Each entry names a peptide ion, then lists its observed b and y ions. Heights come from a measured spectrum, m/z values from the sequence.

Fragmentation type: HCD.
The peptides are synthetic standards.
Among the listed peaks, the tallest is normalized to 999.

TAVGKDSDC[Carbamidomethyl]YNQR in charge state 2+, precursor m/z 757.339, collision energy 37
173.092 689 b2
175.119 150 y1
272.160 50 b3
303.178 70 y2
417.220 140 y3
580.284 90 y4
593.251 120 y9^2
621.762 230 y10^2
671.296 90 y11^2
706.815 40 y12^2
740.314 539 y5
855.341 150 y6
942.373 669 y7
1057.400 999 y8
1185.495 110 y9
1242.517 629 y10
1341.585 110 y11

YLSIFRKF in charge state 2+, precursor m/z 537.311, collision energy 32
166.086 190 y1
277.155 130 b2
294.181 20 y2
355.721 10 y5^2
364.187 40 b3
399.237 90 y6^2
450.282 30 y3
455.779 70 y7^2
597.351 160 y4
710.435 110 y5
780.440 30 b6
797.467 999 y6
910.551 120 y7

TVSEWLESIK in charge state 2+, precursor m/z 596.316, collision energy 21
147.113 20 y1
201.123 480 b2
288.155 40 b3
347.229 40 y3
417.198 30 b4
476.271 40 y4
496.258 60 y8^2
545.793 20 y9^2
589.356 50 y5
603.277 10 b5
775.435 100 y6
845.404 10 b7
904.477 60 y7
991.509 999 y8

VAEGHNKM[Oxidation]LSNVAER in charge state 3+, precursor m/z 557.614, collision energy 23
171.113 500 b2
375.199 500 y3
474.267 166 y4
498.750 500 b9^2
542.266 500 b10^2
588.310 500 y5
589.303 333 y10^2
599.288 166 b11^2
648.822 333 b12^2
657.833 166 y11^2
675.342 500 y6
686.344 500 y12^2
736.374 166 b7
750.865 999 y13^2
786.383 500 y14^2
788.426 166 y7

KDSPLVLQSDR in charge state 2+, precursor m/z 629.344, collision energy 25
175.119 403 y1
244.129 483 b2
290.146 32 y2
331.161 483 b3
377.178 145 y3
428.214 32 b4
464.267 177 y8^2
505.237 306 y4
507.783 290 y9^2
541.298 113 b5
618.321 870 y5
640.366 338 b6
717.389 370 y6
753.451 129 b7
830.473 145 y7
881.509 64 b8
927.526 999 y8
1014.558 919 y9
1083.568 258 b10
1129.585 983 y10

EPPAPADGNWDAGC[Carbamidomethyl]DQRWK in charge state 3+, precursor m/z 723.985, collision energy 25
227.103 20 b2
510.738 20 y8^2
617.352 40 y4
718.312 20 y11^2
746.823 80 y12^2
804.336 100 y13^2
839.855 60 y14^2
888.381 999 y15^2
923.900 100 y16^2
949.431 20 y7
972.426 400 y17^2
1020.468 40 y8

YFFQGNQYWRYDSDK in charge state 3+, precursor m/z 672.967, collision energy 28
147.113 50 y1
262.140 20 y2
311.139 260 b2
349.172 90 y3
458.207 30 b3
464.199 10 y4
566.757 10 y8^2
627.262 20 y5
630.786 10 y9^2
687.807 40 y10^2
716.318 410 y11^2
780.347 270 y12^2
783.363 20 y6
853.882 999 y13^2
927.416 170 y14^2
969.442 30 y7
1132.506 20 y8
1431.629 30 y11

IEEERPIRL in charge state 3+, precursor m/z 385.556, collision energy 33
132.102 30 y1
243.134 40 b2
249.674 40 y4^2
288.203 50 y2
327.724 130 y5^2
392.245 310 y6^2
401.287 20 y3
456.767 360 y7^2
498.340 340 y4
512.283 170 b8^2
521.288 999 y8^2
754.373 30 b6